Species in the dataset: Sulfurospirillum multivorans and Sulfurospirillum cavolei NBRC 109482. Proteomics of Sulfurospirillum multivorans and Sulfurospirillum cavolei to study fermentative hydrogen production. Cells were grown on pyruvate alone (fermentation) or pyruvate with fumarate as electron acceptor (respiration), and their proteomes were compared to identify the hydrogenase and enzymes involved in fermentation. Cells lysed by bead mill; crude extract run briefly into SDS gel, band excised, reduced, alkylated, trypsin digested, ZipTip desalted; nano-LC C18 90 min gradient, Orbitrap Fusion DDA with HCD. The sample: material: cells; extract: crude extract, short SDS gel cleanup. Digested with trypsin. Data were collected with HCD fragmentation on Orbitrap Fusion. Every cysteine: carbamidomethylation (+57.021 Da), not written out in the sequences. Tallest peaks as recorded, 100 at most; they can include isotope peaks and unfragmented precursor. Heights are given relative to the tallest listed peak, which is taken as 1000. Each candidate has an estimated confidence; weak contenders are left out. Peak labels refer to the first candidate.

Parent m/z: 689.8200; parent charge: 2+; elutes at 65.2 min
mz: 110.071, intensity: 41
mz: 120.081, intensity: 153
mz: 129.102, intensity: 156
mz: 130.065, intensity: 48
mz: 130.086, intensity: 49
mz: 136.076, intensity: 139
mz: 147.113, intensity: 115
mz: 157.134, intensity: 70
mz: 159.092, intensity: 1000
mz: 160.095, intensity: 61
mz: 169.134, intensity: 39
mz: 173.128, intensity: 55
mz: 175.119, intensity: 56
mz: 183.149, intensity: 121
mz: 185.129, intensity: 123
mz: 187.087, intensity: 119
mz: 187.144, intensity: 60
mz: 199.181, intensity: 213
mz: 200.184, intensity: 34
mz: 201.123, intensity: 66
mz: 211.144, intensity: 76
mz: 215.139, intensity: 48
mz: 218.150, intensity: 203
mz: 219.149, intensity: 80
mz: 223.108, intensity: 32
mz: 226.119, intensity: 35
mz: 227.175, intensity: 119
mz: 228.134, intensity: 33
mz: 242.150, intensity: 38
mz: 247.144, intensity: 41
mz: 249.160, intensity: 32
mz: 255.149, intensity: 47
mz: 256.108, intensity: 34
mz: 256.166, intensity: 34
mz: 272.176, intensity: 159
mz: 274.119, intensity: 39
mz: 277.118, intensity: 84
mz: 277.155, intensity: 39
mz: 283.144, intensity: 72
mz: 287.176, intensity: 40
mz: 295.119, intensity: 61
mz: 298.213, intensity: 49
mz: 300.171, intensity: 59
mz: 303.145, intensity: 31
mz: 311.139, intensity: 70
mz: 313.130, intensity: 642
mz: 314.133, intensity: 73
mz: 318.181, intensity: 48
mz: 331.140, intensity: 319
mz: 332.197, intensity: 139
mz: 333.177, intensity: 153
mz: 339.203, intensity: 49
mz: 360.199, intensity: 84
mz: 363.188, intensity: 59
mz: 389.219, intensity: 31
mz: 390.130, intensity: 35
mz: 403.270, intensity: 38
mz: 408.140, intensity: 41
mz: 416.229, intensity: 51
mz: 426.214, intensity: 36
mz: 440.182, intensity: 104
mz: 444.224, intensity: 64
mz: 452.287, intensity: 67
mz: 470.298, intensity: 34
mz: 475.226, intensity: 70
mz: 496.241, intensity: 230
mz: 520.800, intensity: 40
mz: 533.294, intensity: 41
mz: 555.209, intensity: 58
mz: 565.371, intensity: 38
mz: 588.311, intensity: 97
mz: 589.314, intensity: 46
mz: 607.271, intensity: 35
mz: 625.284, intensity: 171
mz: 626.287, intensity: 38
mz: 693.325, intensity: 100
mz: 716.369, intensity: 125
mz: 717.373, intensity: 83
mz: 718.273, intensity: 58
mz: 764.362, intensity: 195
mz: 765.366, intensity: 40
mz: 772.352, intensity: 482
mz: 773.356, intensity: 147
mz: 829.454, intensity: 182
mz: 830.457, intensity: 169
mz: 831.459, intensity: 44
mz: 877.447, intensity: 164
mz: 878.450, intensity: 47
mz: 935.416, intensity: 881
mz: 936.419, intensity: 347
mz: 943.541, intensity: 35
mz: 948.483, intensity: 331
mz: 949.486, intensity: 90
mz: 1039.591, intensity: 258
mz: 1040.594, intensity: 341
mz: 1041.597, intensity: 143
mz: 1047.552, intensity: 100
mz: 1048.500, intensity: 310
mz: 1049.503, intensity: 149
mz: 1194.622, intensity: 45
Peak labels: y1 = 147.113, y2 = 218.150, y3 = 333.177, y4 = 496.241, y5 = 625.284, y6 = 772.352, y7 = 935.416, y8 = 1048.500, b3 = 331.140, b4 = 444.224, y1-H2O = 129.102, y1-NH3 = 130.086, y2-NH3 = 201.123, y5-H2O = 607.271, b3-H2O = 313.130, b4-H2O = 426.214, a3 = 303.145, a4 = 416.229, internal LY-CO = 249.160, internal SW-H2O = 256.108, internal WL-CO = 272.176, internal SW = 274.119, internal FE = 277.118, internal LY = 277.155, internal YF-CO = 283.144, internal WL = 300.171, internal YF = 311.139, internal EYD-H2O = 390.130, internal EYD = 408.140, internal YFE = 440.182, internal FEYD = 555.209, immonium F = 120.081, immonium Y = 136.076, immonium W = 159.092, immonium W isotope = 160.095, b3-H2O isotope = 314.133, y5 isotope = 626.287, y6 isotope = 773.356, y7 isotope = 936.419, y8 isotope = 1049.503
Peptide: GSWLYFEYDAK [99%]
Mods: none | Elemental formula: C67H87N13O19 | Calculated mass: 1377.6241 Da | Precursor mass error: +1.0 ppm | Bond coverage: 8 of 10 | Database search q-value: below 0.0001 | From protein: DNA-directed RNA polymerase subunit beta (rpoB, A0AA86AJL6) | Residues: 184-194 | Species: Sulfurospirillum multivorans | Observed mass: 1377.625 Da
Probable co-eluting peptide: IIAATIENAQPILQIDNAR [z=3] - y1 = 175.119, b2 = 227.175, b3 = 298.213, y3 = 360.199, b5 = 470.298, y4 = 475.226, y5 = 588.311, y6 = 716.369, y7 = 829.454, y9 = 1039.591